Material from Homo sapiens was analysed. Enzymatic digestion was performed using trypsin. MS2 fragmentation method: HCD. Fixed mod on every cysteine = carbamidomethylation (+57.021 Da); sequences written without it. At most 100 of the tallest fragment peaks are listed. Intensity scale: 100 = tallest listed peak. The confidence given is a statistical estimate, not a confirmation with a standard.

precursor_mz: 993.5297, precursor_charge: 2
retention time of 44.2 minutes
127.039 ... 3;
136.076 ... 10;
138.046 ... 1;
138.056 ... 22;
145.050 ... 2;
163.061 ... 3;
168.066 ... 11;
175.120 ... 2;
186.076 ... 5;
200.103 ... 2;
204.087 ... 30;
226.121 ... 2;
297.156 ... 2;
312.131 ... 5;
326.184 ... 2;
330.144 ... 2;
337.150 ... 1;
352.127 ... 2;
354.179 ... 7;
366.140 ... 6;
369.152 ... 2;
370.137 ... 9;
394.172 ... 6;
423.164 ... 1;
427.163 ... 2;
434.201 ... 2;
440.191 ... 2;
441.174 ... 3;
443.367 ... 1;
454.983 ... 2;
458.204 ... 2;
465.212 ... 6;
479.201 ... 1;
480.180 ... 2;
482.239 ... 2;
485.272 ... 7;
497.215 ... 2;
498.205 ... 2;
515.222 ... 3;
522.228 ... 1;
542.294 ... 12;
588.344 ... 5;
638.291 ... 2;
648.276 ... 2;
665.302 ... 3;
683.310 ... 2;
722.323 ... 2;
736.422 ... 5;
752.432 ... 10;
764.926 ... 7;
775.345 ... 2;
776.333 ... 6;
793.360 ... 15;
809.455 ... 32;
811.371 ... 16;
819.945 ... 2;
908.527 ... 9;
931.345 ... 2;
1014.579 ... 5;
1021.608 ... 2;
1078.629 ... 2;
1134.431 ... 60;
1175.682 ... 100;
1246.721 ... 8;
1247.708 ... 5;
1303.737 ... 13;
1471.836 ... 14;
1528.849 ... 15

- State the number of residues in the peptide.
  Number of residues: 24.

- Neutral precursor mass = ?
  Neutral mass = 2 × (m/z − 1.00728) = 1985.045 Da.

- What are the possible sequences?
  GSGGAQGPAGAPGLVGPLGPSGPK
Est. probability: 99%

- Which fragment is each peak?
  200.103 int. AQ, 226.121 int. GPA, 297.156 int. PAGA, 312.131 b5-H2O+, 330.144 b5+, 354.179 int. AQGP, 440.191 b6-H2O+, 441.174 b6-NH3+, 458.204 b6+, 485.272 y5+, 497.215 b7-H2O+, 515.222 b7+, 542.294 y6+, 588.344 y13++, 665.302 b9-H2O+, 683.310 b9+, 722.323 b10-H2O+, 736.422 y17++, 752.432 y8+, 764.926 y18++, 793.360 b11-H2O+, 809.455 y9+, 811.371 b11+, 819.945 y19-H2O++, 908.527 y10+, 1021.608 y11+, 1078.629 y12+, 1175.682 y13+, 1246.721 y14+, 1303.737 y15+, 1471.836 y17+, 1528.849 y18+

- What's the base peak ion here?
  m/z 1175.682 is due to y13+, that is, the last 13 residues (PGLVGPLGPSGPK), charge 1+.